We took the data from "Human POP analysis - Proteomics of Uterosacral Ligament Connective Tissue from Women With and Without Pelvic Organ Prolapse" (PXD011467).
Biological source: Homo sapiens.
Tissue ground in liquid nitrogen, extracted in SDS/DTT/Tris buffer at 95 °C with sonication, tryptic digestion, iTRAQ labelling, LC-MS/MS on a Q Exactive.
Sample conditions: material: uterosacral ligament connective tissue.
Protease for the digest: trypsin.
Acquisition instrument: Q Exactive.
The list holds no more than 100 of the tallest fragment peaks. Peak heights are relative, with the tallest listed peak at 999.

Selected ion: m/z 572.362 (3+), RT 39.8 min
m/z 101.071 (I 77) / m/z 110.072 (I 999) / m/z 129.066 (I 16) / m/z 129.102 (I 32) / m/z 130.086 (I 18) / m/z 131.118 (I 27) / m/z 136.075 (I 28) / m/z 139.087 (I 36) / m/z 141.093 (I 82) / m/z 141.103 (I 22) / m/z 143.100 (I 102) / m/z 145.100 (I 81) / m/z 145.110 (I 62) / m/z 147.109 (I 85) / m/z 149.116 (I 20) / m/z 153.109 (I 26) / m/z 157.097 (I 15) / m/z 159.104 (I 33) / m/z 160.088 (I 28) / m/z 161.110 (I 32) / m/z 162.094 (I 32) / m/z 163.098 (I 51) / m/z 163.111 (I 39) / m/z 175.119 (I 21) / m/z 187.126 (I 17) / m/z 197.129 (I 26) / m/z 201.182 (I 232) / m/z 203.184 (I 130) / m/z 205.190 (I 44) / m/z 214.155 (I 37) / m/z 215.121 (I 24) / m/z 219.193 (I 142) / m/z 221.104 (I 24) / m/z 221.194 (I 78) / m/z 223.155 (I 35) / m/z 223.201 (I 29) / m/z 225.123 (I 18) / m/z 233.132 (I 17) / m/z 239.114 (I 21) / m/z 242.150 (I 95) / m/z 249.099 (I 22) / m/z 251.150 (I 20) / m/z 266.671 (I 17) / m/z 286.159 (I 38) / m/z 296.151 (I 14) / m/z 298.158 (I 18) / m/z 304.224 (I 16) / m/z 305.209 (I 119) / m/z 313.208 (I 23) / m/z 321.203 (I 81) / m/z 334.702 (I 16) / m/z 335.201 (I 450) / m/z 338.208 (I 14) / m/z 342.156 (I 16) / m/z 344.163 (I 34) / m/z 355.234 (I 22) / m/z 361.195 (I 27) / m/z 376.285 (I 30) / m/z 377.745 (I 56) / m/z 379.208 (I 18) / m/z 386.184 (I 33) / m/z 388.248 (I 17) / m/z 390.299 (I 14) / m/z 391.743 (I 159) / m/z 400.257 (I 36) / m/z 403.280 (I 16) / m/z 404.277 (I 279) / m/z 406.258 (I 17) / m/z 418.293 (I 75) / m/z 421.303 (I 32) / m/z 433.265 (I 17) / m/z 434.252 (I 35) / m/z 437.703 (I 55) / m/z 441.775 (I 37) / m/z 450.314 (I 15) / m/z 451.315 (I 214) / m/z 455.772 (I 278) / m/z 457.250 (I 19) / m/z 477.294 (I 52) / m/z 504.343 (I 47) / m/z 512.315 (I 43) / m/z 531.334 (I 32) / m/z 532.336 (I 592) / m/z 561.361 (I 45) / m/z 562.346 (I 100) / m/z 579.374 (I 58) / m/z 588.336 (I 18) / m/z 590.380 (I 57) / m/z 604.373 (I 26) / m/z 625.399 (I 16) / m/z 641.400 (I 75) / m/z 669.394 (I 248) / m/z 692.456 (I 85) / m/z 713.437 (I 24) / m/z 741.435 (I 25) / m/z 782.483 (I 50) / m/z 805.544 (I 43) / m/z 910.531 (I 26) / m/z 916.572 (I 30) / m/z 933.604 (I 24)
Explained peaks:
Imm-Q 101.071
Imm-H 110.072
int. IQ-CO 214.155
int. HI-CO 223.155
int. IQ 242.150
int. HI 251.150
tag ion 305.209
b3++ 335.201
int. IQL 355.234
a1+ 376.285
int. QHI 379.208
b4++ 391.743
b1+ 404.277
y1+ 451.315
b5++ 455.772
a2+ 504.343
b6++ 512.315
b2+ 532.336
y2-H2O+ 561.361
y2-NH3+ 562.346
y2+ 579.374
a3+ 641.400
b3+ 669.394
y3+ 692.456
b4+ 782.483
y4+ 805.544
b5+ 910.531
y5-NH3+ 916.572
y5+ 933.604
Plausible peptides:
* (itraq8)-VQHIQLLQK(itraq8), probability 99%
Monoisotopic mass: 1714.0715 Da; Bonds covered: 8 of 8; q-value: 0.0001; From protein: Fibrinogen alpha chain (FGA, P02671); Protein positions: 149-157; Precursor neutral mass: 1714.064 Da; Order not shown by the fragments: none